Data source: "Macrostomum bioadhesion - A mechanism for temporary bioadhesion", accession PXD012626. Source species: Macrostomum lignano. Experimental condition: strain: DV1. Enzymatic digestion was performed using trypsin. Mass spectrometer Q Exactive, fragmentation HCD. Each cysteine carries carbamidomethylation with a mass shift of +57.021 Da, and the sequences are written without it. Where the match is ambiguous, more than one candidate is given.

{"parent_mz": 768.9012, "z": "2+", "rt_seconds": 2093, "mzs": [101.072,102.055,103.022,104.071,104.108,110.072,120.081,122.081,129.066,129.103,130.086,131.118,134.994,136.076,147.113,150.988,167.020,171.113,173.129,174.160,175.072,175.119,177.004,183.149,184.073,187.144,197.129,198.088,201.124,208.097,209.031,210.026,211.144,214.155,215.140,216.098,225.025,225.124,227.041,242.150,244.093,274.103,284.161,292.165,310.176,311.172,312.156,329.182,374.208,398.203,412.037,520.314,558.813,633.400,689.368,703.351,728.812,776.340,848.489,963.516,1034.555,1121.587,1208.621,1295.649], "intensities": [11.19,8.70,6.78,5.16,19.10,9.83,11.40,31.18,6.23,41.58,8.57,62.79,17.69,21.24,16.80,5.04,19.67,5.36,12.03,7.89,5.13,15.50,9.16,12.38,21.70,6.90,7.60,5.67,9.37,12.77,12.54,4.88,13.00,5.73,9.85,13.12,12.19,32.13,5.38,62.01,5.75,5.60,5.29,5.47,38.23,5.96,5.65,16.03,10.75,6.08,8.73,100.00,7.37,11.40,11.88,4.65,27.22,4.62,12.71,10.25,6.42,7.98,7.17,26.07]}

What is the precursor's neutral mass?
Computed: 1535.788 Da. Method: (m/z − 1.00728) × 2.

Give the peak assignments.
101.072 is imm(Q), 129.103 is y1-H2O, 130.086 is y1-NH3, 136.076 is imm(Y), 147.113 is y1, 175.072 is internal-SS, 183.149 is internal-LP-CO, 198.088 is internal-QS-H2O, 211.144 is internal-LP, 214.155 is a2, 216.098 is internal-QS, 225.124 is b2-NH3, 242.150 is b2, 274.103 is internal-SAD, 292.165 is y2-H2O, 310.176 is y2, 311.172 is b3-H2O, 312.156 is b3-NH3, 329.182 is b3, 374.208 is internal-PIY, 398.203 is b4-H2O, 520.314 is y4, 633.400 is y5, 703.351 is y13-H2O(2+), 776.340 is b8, 848.489 is y7, 963.516 is y8, 1034.555 is y9, 1121.587 is y10, 1208.621 is y11, 1295.649 is y12

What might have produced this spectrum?
LQSSSADSQLPIYK, probability 0.99

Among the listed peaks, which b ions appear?
b2, b3 and b8.